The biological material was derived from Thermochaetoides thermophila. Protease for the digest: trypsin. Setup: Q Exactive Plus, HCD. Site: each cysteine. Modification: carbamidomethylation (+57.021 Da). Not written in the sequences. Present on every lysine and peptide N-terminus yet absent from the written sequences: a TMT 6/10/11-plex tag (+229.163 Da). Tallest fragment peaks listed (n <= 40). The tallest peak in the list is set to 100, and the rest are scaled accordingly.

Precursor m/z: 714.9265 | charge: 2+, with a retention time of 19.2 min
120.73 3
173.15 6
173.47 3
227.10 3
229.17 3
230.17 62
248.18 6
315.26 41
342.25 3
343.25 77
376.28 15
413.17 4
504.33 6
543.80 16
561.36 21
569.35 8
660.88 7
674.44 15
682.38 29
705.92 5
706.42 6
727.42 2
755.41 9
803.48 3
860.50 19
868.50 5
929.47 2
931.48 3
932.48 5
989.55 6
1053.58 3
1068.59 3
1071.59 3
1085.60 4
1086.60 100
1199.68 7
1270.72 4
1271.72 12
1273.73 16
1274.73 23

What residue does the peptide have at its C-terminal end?
That is lysine (K).

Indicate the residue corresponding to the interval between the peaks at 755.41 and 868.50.
Gap 113.09: leucine or isoleucine (L/I), residue mass 113.08.

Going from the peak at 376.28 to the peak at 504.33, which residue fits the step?
The gap amounts to 128.05; the matching residue is glutamine (Q) at residue mass 128.06.

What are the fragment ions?
m/z 227.10: PE internal
m/z 230.17: intact tag
m/z 315.26: a1
m/z 343.25: b1
m/z 376.28: y1
m/z 413.17: PEGE internal
m/z 504.33: y2
m/z 543.80: y8^2
m/z 561.36: y3
m/z 569.35: b3
m/z 674.44: y4
m/z 705.92: prec-H2O^2
m/z 706.42: prec-H2O^2 M+1
m/z 727.42: a5
m/z 755.41: b5
m/z 803.48: y5
m/z 860.50: y6
m/z 868.50: b6
m/z 989.55: y7
m/z 1053.58: b8
m/z 1068.59: y8-H2O
m/z 1086.60: y8

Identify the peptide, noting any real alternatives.
LPEGELGQK (0.99)

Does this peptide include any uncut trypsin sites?
The peptide contains none.

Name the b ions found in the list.
b1, b3, b5, b6 and b8.